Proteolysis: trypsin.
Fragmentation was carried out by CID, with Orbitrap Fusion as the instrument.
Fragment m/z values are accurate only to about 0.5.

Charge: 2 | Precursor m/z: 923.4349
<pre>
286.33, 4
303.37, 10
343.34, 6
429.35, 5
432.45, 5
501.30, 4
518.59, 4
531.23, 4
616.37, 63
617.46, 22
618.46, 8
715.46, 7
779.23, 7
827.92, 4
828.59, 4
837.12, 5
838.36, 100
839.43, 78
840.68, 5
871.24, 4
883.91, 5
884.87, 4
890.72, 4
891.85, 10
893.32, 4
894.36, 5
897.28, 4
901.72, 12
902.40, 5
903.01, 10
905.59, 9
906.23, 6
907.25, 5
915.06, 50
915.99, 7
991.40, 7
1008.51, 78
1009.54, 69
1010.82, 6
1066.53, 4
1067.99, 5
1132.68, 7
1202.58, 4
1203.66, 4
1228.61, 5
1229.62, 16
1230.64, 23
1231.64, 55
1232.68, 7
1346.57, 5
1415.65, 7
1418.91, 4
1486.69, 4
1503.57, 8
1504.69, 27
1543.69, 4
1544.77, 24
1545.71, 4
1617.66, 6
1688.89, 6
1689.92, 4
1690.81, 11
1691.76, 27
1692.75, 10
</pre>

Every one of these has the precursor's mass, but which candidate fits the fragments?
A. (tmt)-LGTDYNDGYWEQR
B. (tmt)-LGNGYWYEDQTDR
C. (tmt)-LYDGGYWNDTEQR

The answer is A, (tmt)-LGTDYNDGYWEQR. Count the b and y ions that match: 14 for A, 2 for B and 5 for C.

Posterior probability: 0.99
Explained peaks: 303.37 [y2], 343.34 [b1], 432.45 [y3], 501.30 [b3], 616.37 [b4], 617.46 [b4 M+1], 838.36 [y6], 893.32 [b6], 991.40 [b7-NH3], 1008.51 [b7], 1228.61 [b9], 1230.64 [y9], 1486.69 [y12-NH3], 1503.57 [y12], 1543.69 [b11]